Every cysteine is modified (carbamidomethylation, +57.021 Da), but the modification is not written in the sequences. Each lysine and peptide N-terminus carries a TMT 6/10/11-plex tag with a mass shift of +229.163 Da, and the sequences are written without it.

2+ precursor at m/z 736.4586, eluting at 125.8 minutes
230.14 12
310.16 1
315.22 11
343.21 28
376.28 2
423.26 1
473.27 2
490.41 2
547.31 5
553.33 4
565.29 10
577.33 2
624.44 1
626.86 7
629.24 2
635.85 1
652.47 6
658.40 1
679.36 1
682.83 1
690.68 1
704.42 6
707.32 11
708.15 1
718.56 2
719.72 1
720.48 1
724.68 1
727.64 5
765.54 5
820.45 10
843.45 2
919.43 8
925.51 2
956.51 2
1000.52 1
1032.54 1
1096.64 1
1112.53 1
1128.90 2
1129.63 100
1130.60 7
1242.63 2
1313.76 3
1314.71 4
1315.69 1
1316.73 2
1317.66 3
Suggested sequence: IPIVLCGNK 99%
Chemical formula: C61[13C]8H120N14[15N]2O16S; Theoretical neutral mass: 1470.8998 Da; Precursor error: +1.9 ppm; Bonds covered: 6 of 8; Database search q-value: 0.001; Protein: GTP-binding nuclear protein Ran (RAN, P62826); Species: Homo sapiens; Cleavage: one end was not made by the enzyme; Order taken from the database: P2-I3, G7-N8
Peak annotations: 315.22 (a1), 343.21 (b1), 376.28 (y1), 547.31 (y3), 553.33 (b3), 565.29 (y8++), 652.47 (b4), 707.32 (y4), 708.15 (y4 isotope), 727.64 (parent-H2O++), 765.54 (b5), 820.45 (y5), 919.43 (y6), 925.51 (b6), 1096.64 (b8), 1129.63 (y8), 1130.60 (y8 isotope)

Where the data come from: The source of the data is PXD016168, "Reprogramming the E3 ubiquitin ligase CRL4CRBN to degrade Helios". Taxonomy: Homo sapiens. Experimental condition: run type: fraction series; strain: Jurkat; material: cells; health: T-cell acute lymphoblastic leukemia cell line; time: 4 hours; tmt channels: vehicle (DMSO) x3, ALV1 1 µM, ALV2 1 µM; fraction: 6. The digest was prepared with trypsin. Acquired on Orbitrap Fusion Lumos with CID. Expect fragment mass errors of up to 0.5 m/z.